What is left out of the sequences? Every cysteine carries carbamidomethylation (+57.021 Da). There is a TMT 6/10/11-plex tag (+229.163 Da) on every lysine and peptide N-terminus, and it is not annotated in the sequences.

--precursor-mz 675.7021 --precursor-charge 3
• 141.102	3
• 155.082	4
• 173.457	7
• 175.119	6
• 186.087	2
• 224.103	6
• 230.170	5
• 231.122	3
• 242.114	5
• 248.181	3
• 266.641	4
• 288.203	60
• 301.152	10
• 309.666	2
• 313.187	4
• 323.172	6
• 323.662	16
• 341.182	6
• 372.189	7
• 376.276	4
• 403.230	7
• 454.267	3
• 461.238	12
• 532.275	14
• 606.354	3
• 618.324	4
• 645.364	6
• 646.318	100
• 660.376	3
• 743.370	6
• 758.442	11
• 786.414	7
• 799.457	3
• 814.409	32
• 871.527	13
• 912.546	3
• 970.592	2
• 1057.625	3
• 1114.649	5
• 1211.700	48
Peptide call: ACANPAPGSVILLEN[Deamidated]LR
Conf.: 0.99
Next best: none close
Mods: deamidation on N15
Formula: C85[13C]4H150N23[15N]O27S
Calculated mass: 2024.0928 Da
Error: -4.1 ppm
Backbone bonds with an ion: 14 of 16
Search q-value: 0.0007
Protein: Phosphoglycerate kinase 2 (PGK2, P07205)
Species: Homo sapiens
Precursor neutral mass: 2024.084 Da
Order not fixed by the main ion series: A1-C2
Assignments:
ion	m/z
b4	646.318
y2	288.203
y11	1211.700
b6	814.409
b3	532.275
y7	871.527
b2	461.238
y6	758.442
y3	403.230
a6	786.414
int PGSV	341.182
y1	175.119
int PAPG	323.172
int PGS-18	224.103
b5	743.370
y10	1114.649
int PGS	242.114
intact tag	230.170
a4	618.324
y4^2	266.641
int PG	155.082
y11^2	606.354
int PGSVI	454.267
y9	1057.625
y8	970.592
int AN	186.087

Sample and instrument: Sampled organism(s): Homo sapiens. Conditions of this sample: material: sperm from semen; clinical group: normal. enzyme=trypsin. The mass spectrometer used was Orbitrap Fusion, with HCD as the fragmentation method.